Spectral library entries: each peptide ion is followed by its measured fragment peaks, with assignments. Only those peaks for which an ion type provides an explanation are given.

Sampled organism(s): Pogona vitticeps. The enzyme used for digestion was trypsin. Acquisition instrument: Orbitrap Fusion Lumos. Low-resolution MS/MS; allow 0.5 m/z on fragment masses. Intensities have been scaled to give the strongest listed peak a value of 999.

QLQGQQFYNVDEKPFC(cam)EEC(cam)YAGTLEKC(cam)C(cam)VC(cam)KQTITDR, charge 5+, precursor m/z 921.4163
m/z 812.5 | abundance 290 | ann b7-H2O
m/z 849.6 | abundance 370 | ann y13(2+)
m/z 956.6 | abundance 307 | ann y15(2+)
m/z 976.8 | abundance 368 | ann y23(3+)
m/z 985.0 | abundance 396 | ann y16(2+)
m/z 1009.4 | abundance 928 | ann y24(3+)
m/z 1102.4 | abundance 610 | ann y18(2+)
m/z 1108.7 | abundance 277 | ann b27(3+)
m/z 1120.7 | abundance 270 | ann y9
m/z 1133.3 | abundance 507 | ann y27(3+)
m/z 1182.3 | abundance 485 | ann y19(2+)
m/z 1204.5 | abundance 540 | ann y29(3+)
m/z 1246.8 | abundance 340 | ann y20(2+)
m/z 1258.9 | abundance 497 | ann y30(3+)
m/z 1280.7 | abundance 242 | ann y10
m/z 1307.6 | abundance 268 | ann y31(3+)
m/z 1391.4 | abundance 283 | ann y22(2+)
m/z 1440.7 | abundance 351 | ann y11
m/z 1513.4 | abundance 999 | ann y24(2+)
P(correct): 99%

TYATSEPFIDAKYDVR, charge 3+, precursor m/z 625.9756
m/z 237.1 | abundance 999 | ann a2
m/z 265.2 | abundance 310 | ann b2
m/z 274.3 | abundance 509 | ann y2
m/z 336.2 | abundance 96 | ann b3
m/z 371.2 | abundance 67 | ann y3-H2O
m/z 389.3 | abundance 67 | ann y3
m/z 552.4 | abundance 100 | ann y4
m/z 612.7 | abundance 985 | ann y10(2+)
m/z 667.8 | abundance 141 | ann y11-H2O(2+)
m/z 677.1 | abundance 104 | ann y11(2+)
m/z 680.4 | abundance 99 | ann y5
m/z 720.6 | abundance 320 | ann y12(2+)
m/z 751.4 | abundance 183 | ann y6
m/z 761.7 | abundance 70 | ann y13-H2O(2+)
m/z 771.1 | abundance 433 | ann y13(2+)
m/z 797.6 | abundance 212 | ann y14-H2O(2+)
m/z 806.7 | abundance 863 | ann y14(2+)
m/z 842.5 | abundance 105 | ann b15-H2O(2+)
m/z 866.5 | abundance 385 | ann y7
m/z 979.6 | abundance 200 | ann y8
m/z 1126.6 | abundance 143 | ann y9
m/z 1223.7 | abundance 884 | ann y10
m/z 1439.8 | abundance 82 | ann y12
P(correct): 99%

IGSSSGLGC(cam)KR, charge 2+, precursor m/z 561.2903
m/z 171.2 | abundance 114 | ann b2
m/z 175.2 | abundance 68 | ann y1
m/z 258.2 | abundance 61 | ann b3
m/z 303.2 | abundance 30 | ann y2
m/z 327.2 | abundance 56 | ann b4-H2O
m/z 389.3 | abundance 91 | ann y7(2+)
m/z 414.3 | abundance 38 | ann b5-H2O
m/z 432.8 | abundance 202 | ann y8(2+)
m/z 463.3 | abundance 38 | ann y3
m/z 467.5 | abundance 94 | ann y9-H2O(2+)
m/z 471.3 | abundance 32 | ann b6-H2O
m/z 476.5 | abundance 541 | ann y9(2+)
m/z 496.0 | abundance 113 | ann y10-H2O(2+)
m/z 505.0 | abundance 999 | ann y10(2+)
m/z 520.4 | abundance 325 | ann y4
m/z 552.5 | abundance 448 | ann prec-H2O(2+)
m/z 633.4 | abundance 124 | ann y5
m/z 690.4 | abundance 473 | ann y6
m/z 759.4 | abundance 30 | ann y7-H2O
m/z 777.4 | abundance 477 | ann y7
m/z 864.5 | abundance 339 | ann y8
m/z 951.5 | abundance 343 | ann y9
m/z 990.5 | abundance 56 | ann y10-H2O
m/z 1008.5 | abundance 732 | ann y10
P(correct): 99%

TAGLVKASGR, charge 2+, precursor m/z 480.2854
m/z 173.1 | abundance 154 | ann b2
m/z 230.1 | abundance 390 | ann b3
m/z 315.2 | abundance 249 | ann a4
m/z 343.2 | abundance 247 | ann b4
m/z 390.2 | abundance 395 | ann y4
m/z 394.4 | abundance 950 | ann y8(2+)
m/z 430.0 | abundance 472 | ann y9(2+)
m/z 442.2 | abundance 215 | ann b5
m/z 518.4 | abundance 999 | ann y5
m/z 617.4 | abundance 877 | ann y6
m/z 730.5 | abundance 134 | ann y7
m/z 787.5 | abundance 795 | ann y8
P(correct): 99%

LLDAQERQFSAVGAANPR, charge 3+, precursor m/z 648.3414
m/z 528.7 | abundance 143 | ann y5
m/z 586.0 | abundance 999 | ann b10-H2O(2+)
m/z 684.6 | abundance 304 | ann y7
m/z 701.9 | abundance 176 | ann y13(2+)
m/z 708.6 | abundance 91 | ann b13(2+)
m/z 755.6 | abundance 248 | ann y8
m/z 766.0 | abundance 110 | ann y14(2+)
m/z 801.5 | abundance 221 | ann y15(2+)
m/z 827.8 | abundance 111 | ann b16-H2O(2+)
m/z 842.6 | abundance 270 | ann y9
m/z 850.3 | abundance 212 | ann y16-H2O(2+)
m/z 859.0 | abundance 779 | ann y16(2+)
m/z 915.8 | abundance 422 | ann y17(2+)
m/z 954.6 | abundance 102 | ann b8
m/z 989.6 | abundance 94 | ann y10
m/z 1259.7 | abundance 243 | ann b11
P(correct): 99%